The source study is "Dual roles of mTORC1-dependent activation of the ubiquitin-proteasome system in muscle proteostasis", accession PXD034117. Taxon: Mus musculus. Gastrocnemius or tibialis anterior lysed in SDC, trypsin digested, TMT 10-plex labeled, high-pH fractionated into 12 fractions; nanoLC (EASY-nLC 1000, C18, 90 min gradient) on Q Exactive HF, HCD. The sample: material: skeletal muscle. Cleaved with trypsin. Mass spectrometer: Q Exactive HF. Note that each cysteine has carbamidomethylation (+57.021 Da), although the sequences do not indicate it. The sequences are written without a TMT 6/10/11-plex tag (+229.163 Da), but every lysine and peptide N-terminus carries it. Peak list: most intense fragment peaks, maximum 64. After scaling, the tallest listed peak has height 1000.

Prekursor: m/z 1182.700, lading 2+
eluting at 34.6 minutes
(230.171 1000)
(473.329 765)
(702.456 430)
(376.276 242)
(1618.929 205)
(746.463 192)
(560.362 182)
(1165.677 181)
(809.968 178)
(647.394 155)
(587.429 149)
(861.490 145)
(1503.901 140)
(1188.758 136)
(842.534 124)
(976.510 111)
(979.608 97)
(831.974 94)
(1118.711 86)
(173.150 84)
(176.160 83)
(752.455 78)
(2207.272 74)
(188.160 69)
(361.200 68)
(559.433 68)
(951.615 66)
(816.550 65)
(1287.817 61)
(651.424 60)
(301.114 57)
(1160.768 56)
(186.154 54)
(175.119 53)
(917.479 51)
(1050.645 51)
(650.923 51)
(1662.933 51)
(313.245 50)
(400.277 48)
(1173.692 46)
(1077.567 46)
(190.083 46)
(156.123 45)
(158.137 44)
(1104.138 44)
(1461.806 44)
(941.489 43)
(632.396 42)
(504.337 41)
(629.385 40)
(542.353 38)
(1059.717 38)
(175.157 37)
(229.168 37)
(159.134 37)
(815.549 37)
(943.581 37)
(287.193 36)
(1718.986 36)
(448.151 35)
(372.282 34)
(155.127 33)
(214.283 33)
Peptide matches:
1. KDKEVTDDVSSPK [99%]
Backbone bonds with an ion: 12 of 12
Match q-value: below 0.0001
Protein: Triadin (Trdn, E9Q9K5)
Location: 632-644
Protein's organism: Mus musculus
Fragment assignments: whole tag at 230.17; y2+ at 473.33; b2+ at 702.46; y1+ at 376.28; b8+ at 1618.93; y5+ at 746.46; y3+ at 560.36; b8++ at 809.97; y4+ at 647.39; b1+ at 587.43; y6+ at 861.49; b7+ at 1503.90; b4+ at 1188.76; y7+ at 976.51; y11++ at 831.97; b7++ at 752.46; a1+ at 559.43; b5+ at 1287.82; a4+ at 1160.77; y11+ at 1662.93; p-H2O++ at 1173.69; y8+ at 1077.57; y4-H2O+ at 629.39; y3-H2O+ at 542.35; b3+ at 1059.72